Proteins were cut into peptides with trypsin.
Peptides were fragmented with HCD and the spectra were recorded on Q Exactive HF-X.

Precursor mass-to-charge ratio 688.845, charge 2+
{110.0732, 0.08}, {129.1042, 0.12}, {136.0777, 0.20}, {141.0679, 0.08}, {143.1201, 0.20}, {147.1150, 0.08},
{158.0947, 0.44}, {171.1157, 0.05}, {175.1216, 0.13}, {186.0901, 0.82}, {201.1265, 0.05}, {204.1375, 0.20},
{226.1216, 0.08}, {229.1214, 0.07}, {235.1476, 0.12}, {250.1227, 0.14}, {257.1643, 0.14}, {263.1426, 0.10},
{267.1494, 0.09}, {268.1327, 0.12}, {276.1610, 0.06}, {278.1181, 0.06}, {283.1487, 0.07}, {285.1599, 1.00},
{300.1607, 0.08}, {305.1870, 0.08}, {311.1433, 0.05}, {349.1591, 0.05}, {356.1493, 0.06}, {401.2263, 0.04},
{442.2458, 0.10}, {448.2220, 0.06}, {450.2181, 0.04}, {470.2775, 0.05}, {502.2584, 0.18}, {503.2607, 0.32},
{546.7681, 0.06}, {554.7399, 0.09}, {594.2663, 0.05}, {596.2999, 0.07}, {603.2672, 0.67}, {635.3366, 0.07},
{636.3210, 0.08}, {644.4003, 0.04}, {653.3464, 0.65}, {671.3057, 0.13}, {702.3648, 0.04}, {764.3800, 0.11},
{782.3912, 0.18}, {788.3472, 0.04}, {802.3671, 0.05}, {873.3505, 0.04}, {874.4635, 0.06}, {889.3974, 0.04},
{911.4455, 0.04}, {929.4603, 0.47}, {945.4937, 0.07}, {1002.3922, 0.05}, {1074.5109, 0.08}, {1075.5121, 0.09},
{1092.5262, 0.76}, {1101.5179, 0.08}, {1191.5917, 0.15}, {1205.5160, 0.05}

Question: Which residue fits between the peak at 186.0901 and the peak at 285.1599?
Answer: Observed difference: 99.0698. Matching residue: valine (V). Residue mass: 99.0684.

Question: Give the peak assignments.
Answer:
m/z 147.1150: y1
m/z 204.1375: y2
m/z 305.1870: y3
m/z 442.2458: y4
m/z 653.3464: y6
m/z 782.3912: y7
m/z 929.4603: y8
m/z 1092.5262: y9
m/z 546.7681: y9 2+
m/z 1191.5917: y10
m/z 596.2999: y10 2+
m/z 186.0901: b2
m/z 285.1599: b3
m/z 448.2220: b4
m/z 129.1042: y1-H2O
m/z 635.3366: y6-H2O
m/z 636.3210: y6-NH3
m/z 764.3800: y7-H2O
m/z 911.4455: y8-H2O
m/z 1074.5109: y9-H2O
m/z 267.1494: b3-H2O
m/z 268.1327: b3-NH3
m/z 158.0947: a2
m/z 257.1643: a3
m/z 143.1201: int(AV-CO)
m/z 171.1157: int(AV)
m/z 235.1476: int(VY-CO)
m/z 263.1426: int(VY)
m/z 283.1487: int(YF-CO)
m/z 311.1433: int(YF)
m/z 450.2181: int(PNHT)
m/z 110.0732: imm(H)
m/z 136.0777: imm(Y)
m/z 1075.5121: y9-H2O M+1

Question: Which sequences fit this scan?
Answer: NAVYFEPNHTGK (very strong)